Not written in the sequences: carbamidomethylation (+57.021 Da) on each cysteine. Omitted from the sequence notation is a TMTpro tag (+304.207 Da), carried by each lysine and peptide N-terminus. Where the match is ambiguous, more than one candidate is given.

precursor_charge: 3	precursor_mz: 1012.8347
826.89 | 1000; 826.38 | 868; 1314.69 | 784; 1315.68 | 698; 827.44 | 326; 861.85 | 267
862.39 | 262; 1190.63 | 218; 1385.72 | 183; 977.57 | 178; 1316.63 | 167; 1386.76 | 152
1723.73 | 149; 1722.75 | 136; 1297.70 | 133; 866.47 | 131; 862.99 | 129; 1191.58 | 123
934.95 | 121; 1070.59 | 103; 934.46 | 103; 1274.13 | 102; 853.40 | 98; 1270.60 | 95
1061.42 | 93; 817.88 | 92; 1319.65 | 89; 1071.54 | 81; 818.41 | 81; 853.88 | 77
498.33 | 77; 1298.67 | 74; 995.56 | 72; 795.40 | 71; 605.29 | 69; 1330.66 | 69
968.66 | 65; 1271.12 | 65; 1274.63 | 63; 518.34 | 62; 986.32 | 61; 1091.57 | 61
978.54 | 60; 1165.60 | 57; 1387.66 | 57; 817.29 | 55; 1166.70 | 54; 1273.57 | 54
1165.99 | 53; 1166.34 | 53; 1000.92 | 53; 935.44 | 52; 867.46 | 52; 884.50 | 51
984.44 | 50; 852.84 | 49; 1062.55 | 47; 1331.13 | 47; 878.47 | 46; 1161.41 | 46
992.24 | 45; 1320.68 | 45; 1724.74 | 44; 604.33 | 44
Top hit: NVSTGDVNVEM[+15.9949]NAAPGVDLTQLLNNM (fairly high)
Modifications: oxidation on M11 | Chemical formula: C120[13C]7H211N33[15N]2O46S2 | Monoisotopic mass: 3035.4864 Da | Intensity explained: 56% | Cleavages seen: 12 of 25 | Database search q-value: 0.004 | Protein: Keratin, type I cytoskeletal 10 (KRT10, P13645) | Position in protein: 296-321 | Neutral mass: 3035.482 Da | Residues the ladder does not order: N1-V2, T4-D6, M11-A13, P15-V17, D18-Q21, L23-M26
Fragment annotation: y5 = 604.33, y9 = 1061.42, y12 = 1314.69, y13 = 1385.72, b2 = 518.34, b3 = 605.29, b6 = 878.47, b7 = 977.57, b8 = 1091.57, b9 = 1190.63, b10 = 1319.65, b13++ = 826.89, b14 = 1722.75, b14++ = 861.85, b22++ = 1274.13, y12-NH3 = 1297.70, b13-H2O++ or b13-NH3++ = 817.88, b14-H2O++ or b14-NH3++ = 853.40, b7 M+1 = 978.54, y9 M+1 = 1062.55, b9 M+1 = 1191.58, y12-NH3 M+1 = 1298.67, y12 M+1 = 1315.68, b10 M+1 = 1320.68, y13 M+1 = 1386.76, b14 M+1 = 1723.73

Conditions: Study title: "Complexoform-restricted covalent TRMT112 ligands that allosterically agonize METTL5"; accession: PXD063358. The sample is from Homo sapiens. Recorded for this sample: strain: Ramos; material: cells; extract: streptavidin enrichment of probe-labelled proteins (protein-directed ABPP); method: TMT multiplex, MS3, Orbitrap; multiplexed conditions: DMSO or competitors FWG-1A, FWG-1B, FWG-2A, FWG-2B (50 µM, 3 h) followed by alkyne probes FWG-3A, FWG-3B, FWG-4A, FWG-4B (10 µM, 1 h); fraction: 07. Proteins were subjected to digestion with trypsin. Note that fragmentation was by CID. The fragment scans are low resolution (about ±0.5 m/z).